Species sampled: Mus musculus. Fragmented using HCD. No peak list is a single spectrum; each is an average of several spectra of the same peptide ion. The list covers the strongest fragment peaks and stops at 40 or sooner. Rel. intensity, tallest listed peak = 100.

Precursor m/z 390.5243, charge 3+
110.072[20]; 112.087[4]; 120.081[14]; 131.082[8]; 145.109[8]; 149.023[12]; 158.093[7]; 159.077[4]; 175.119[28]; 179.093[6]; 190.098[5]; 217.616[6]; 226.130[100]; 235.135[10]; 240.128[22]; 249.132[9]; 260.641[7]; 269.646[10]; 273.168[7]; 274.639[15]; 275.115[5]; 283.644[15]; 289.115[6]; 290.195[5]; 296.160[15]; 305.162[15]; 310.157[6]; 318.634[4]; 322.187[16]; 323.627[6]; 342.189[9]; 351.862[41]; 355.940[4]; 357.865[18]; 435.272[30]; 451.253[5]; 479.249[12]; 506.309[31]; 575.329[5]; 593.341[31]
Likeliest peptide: [+144.1021]-QS[+79.9663]HSALFR
Reliability: 98%
Theoretical neutral mass: 1168.5512 Da
Bond coverage: 6 of 7
Protein match: H(+)/Cl(-) exchange transporter 7 (Clcn7, O70496)
Taxon: Mus musculus
Fragment annotation:
110.072[20] [imm H]; 112.087[4] [imm R-NH3]; 120.081[14] [imm F]; 131.082[8] [SA-CO internal]; 145.109[8] [whole tag]; 149.023[12] [none]; 158.093[7] [y1-NH3]; 159.077[4] [SA internal]; 175.119[28] [y1]; 179.093[6] [none]; 190.098[5] [none]; 217.616[6] [none]; 226.130[100] [none]; 235.135[10] [none]; 240.128[22] [b3-H3PO4++]; 249.132[9] [none]; 260.641[7] [none]; 269.646[10] [none]; 273.168[7] [b1]; 274.639[15] [none]; 275.115[5] [none]; 283.644[15] [b4-H3PO4++]; 289.115[6] [b3++]; 290.195[5] [none]; 296.160[15] [none]; 305.162[15] [y2-NH3]; 310.157[6] [none]; 318.634[4] [none]; 322.187[16] [y2]; 323.627[6] [b4-H2O++]; 342.189[9] [b2-H3PO4]; 351.862[41] [none]; 355.940[4] [none]; 357.865[18] [precursor-H3PO4+++]; 435.272[30] [y3]; 451.253[5] [none]; 479.249[12] [b3-H3PO4]; 506.309[31] [y4]; 575.329[5] [y5-H2O]; 593.341[31] [y5]